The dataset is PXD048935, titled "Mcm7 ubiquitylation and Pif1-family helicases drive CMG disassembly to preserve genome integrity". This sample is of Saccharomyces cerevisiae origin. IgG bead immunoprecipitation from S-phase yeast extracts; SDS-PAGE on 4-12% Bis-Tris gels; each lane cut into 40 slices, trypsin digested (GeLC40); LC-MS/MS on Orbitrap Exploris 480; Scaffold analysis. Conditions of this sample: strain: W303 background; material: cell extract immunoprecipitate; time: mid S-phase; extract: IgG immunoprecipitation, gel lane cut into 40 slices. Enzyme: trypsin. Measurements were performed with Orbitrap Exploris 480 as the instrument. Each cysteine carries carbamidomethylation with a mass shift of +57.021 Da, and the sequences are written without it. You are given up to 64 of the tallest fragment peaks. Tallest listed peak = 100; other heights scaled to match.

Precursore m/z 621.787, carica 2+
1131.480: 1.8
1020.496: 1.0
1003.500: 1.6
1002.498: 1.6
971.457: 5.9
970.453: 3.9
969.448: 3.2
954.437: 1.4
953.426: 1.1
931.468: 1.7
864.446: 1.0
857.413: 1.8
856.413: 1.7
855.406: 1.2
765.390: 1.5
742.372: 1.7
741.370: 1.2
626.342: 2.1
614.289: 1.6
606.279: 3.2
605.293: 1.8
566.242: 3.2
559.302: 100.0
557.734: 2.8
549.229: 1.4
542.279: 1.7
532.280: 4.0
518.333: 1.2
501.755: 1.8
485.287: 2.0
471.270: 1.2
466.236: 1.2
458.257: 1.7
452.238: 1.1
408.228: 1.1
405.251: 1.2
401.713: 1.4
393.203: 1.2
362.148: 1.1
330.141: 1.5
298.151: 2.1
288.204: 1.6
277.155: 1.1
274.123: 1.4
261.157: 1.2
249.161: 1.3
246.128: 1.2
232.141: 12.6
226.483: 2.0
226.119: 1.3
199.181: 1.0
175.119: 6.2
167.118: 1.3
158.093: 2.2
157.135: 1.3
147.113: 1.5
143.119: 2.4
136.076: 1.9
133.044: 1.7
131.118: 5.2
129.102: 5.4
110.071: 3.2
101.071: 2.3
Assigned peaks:
175.12: y1
288.20: y2
626.34: y5
741.37: y6
855.41: y7
969.45: y8
274.12: b2
158.09: y1-NH3
408.23: y3-NH3
246.13: a2
110.07: immonium H
133.04: immonium C(cam)
970.45: y8 isotope
Peptide: LCNNDSNHLR (90%)
Molecular formula: C48H79N19O18S
Matched intensity: 13%
Bond coverage: 6 of 9
From protein: Protein DIA2 (DIA2, Q08496)
Position in protein: 141-150
Species: Saccharomyces cerevisiae
Precursor neutral mass: 1241.559 Da
Specificity: one end was not made by the enzyme